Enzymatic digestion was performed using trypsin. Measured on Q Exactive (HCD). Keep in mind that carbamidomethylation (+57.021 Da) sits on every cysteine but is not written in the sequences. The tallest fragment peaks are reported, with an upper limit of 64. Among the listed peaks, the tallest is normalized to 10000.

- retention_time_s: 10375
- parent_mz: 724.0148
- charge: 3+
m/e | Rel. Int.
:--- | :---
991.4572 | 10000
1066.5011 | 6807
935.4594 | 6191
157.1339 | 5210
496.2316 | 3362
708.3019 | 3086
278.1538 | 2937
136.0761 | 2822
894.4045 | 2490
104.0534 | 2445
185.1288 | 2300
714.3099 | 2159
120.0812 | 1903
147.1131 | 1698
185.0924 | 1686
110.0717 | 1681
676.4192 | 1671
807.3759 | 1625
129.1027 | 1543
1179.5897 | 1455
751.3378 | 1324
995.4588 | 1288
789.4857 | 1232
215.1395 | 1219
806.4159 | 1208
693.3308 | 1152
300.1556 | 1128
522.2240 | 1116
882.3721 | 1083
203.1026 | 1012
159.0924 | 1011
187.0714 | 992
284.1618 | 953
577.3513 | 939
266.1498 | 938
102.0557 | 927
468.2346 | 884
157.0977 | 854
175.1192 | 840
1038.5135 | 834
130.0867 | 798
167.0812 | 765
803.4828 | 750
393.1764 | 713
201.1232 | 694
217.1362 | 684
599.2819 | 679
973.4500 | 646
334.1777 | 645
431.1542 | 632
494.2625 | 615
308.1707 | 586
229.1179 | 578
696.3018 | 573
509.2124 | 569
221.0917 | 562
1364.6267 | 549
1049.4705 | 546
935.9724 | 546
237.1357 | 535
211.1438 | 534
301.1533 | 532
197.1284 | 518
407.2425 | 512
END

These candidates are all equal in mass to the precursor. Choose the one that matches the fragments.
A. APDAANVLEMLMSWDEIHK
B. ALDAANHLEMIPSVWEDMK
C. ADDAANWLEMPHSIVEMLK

ALDAANHLEMIPSVWEDMK, option B. How many b and y ions match? 1 for A, 18 for B and 2 for C.

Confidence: 99%
Fragment annotation: 147.1131 -> y1 | 278.1538 -> y2 | 393.1764 -> y3 | 522.2240 -> y4 | 708.3019 -> y5 | 807.3759 -> y6 | 894.4045 -> y7 | 991.4572 -> y8 | 496.2316 -> y8++ | 1364.6267 -> y11 | 185.1288 -> b2 | 300.1556 -> b3 | 693.3308 -> b7 | 806.4159 -> b8 | 935.4594 -> b9 | 468.2346 -> b9++ | 1066.5011 -> b10 | 1179.5897 -> b11 | 129.1027 -> y1-H2O | 130.0867 -> y1-NH3 | 973.4500 -> y8-H2O | 1049.4705 -> b10-NH3 | 157.1339 -> a2 | 157.0977 -> PS-CO internal | 167.0812 -> PS-H2O internal | 185.0924 -> PS internal | 187.0714 -> DA internal | 201.1232 -> LD-CO internal | 211.1438 -> IP internal | 229.1179 -> LD internal | 266.1498 -> PSV-H2O internal | 284.1618 -> PSV internal | 431.1542 -> WED internal | 599.2819 -> PSVWE internal | 714.3099 -> PSVWED internal | 102.0557 -> Imm-E | 104.0534 -> Imm-M | 110.0717 -> Imm-H | 159.0924 -> Imm-W